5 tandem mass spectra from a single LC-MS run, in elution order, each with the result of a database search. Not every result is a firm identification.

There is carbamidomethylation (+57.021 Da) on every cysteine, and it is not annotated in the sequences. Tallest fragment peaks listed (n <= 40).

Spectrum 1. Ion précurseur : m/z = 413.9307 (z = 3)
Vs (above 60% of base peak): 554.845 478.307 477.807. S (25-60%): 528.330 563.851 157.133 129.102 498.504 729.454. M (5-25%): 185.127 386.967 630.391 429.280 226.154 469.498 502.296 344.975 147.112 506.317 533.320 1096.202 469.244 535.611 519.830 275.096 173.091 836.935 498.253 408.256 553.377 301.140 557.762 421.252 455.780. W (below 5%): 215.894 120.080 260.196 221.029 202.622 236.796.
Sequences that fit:
- IATPKVKNQLK, probability 99%
Modifications: none
Elemental formula: C56H102N16O15
Annotation: y10-H2O^2 = 554.85, y8^2+i = 478.31, y8^2 = 477.81, y9^2 = 528.33, y10^2 = 563.85, a2 = 157.13, y1-H2O = 129.10, y6 = 729.45, b2 = 185.13, y5 = 630.39, y7^2 = 429.28, internal-PK = 226.15, y4 = 502.30, y1 = 147.11, internal-AT = 173.09, precursor-NH3^3 = 408.26, y2 = 260.20

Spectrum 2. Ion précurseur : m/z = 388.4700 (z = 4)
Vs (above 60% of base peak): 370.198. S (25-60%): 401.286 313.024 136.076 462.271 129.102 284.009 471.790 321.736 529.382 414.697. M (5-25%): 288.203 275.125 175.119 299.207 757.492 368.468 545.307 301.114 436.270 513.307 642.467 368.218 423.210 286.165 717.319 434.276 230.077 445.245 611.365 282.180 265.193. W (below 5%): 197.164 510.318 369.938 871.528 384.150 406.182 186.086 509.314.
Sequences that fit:
- KGLYM[+15.9949]ANDLKLLR, probability 90%
Modifications: oxidation on M5
Elemental formula: C69H119N19O19S
Annotation: y3 = 401.29, imm Y = 136.08, b4 = 462.27, y8^2 = 471.79, y5^2 = 321.74, y4 = 529.38, y2 = 288.20, y1 = 175.12, b3 = 299.21, y6 = 757.49, y9^2 = 545.31, internal-AND = 301.11, y7^2 = 436.27, y9-CH4SO^2 = 513.31, y5 = 642.47, a4 = 434.28, internal-ND = 230.08, b4-NH3 = 445.25, b3-NH3 = 282.18, y4^2 = 265.19, y7 = 871.53, internal-AN = 186.09

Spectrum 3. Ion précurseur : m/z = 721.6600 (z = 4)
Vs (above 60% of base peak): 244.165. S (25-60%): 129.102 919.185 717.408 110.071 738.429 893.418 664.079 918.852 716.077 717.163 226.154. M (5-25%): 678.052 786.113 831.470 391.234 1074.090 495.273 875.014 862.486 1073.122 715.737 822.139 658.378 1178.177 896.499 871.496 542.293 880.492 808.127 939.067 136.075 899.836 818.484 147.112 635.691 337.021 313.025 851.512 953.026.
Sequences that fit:
- KGLYMAN[+0.9840]DLKLLRHHLQIPIHFPK, probability 70%
- KGLYMANDLKLLRHHLQIPIHFPK as its M+1 isotope, probability 25%
The extra dalton could be deamidation or an isotope peak.
Annotation for the first candidate: y2 = 244.17, y1-H2O = 129.10, y23^3 = 919.19, precursor-NH3^4 = 717.41, imm H = 110.07, y6 = 738.43, y16^3 = 664.08, b18^3 = 716.08, precursor-H2O^4 = 717.16, y2-H2O = 226.15, b20^3 = 786.11, y3 = 391.23, internal-PIHF = 495.27, y14^2 = 875.01, y21^3 = 862.49, b15^2 = 896.50, y20^3 = 808.13, y15^2 = 939.07, imm Y = 136.08, y13^2 = 818.48, y1 = 147.11, b16^3 = 635.69, y7 = 851.51, b16^2 = 953.03

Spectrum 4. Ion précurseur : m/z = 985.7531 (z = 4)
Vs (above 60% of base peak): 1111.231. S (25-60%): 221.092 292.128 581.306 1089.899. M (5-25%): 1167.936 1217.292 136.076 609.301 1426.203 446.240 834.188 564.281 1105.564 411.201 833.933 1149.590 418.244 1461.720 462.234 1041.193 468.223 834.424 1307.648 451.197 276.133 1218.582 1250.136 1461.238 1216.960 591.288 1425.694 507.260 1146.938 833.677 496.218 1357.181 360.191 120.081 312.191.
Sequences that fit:
- YGAFGLPITVAHVDGQTHM[+15.9949]LFGSDRMELLAHLLGEK, probability 50%
- YGAFGLPITVAHVDGQTHMLFGSDRM[+15.9949]ELLAHLLGEK, probability 40%
The peaks do not settle the modification site.
Annotation for the first candidate: y30^3 = 1111.23, b2 = 221.09, b3 = 292.13, a6 = 581.31, y32^3 = 1167.94, y33^3+i = 1217.29, imm Y = 136.08, b6 = 609.30, y25^2+i = 1426.20, y28^3 = 1041.19, a5 = 468.22, y23^2 = 1307.65, internal-GAF = 276.13, y22^2 = 1250.14, y26^2 = 1461.24, y33^3 = 1216.96, b6-H2O = 591.29, y25^2 = 1425.69, b5 = 496.22, y24^2 = 1357.18, imm F = 120.08, internal-PIT = 312.19

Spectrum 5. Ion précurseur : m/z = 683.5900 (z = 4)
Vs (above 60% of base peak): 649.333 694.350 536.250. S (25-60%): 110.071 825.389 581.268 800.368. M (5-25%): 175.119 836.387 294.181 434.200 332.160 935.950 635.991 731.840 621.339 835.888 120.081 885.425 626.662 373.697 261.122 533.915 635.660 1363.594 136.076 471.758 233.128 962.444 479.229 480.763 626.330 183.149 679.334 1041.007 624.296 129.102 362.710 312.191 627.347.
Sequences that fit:
- [+42.0106]-YGAFGLPITVAHVDGQTHMLFGSDR, probability 99%
Modifications: acetylation on the N-terminus
Elemental formula: C123H183N33O36S
Annotation: y6 = 694.35, imm H = 110.07, y7 = 825.39, y5 = 581.27, y14^2 = 800.37, y1 = 175.12, y15^2+i = 836.39, internal-PIT-H2O = 294.18, y4 = 434.20, y17^2 = 935.95, y13^2 = 731.84, y15^2 = 835.89, imm F = 120.08, y16^2 = 885.43, y14^3 = 533.92, y12 = 1363.59, imm Y = 136.08, y8 = 962.44, b12-H2O^2 = 626.33, precursor-NH3^4 = 679.33, y19^2 = 1041.01, y17^3 = 624.30, internal-PIT = 312.19

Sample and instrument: The sample was prepared from Homo sapiens. Cleaved with trypsin. The technique used to fragment the peptides was HCD.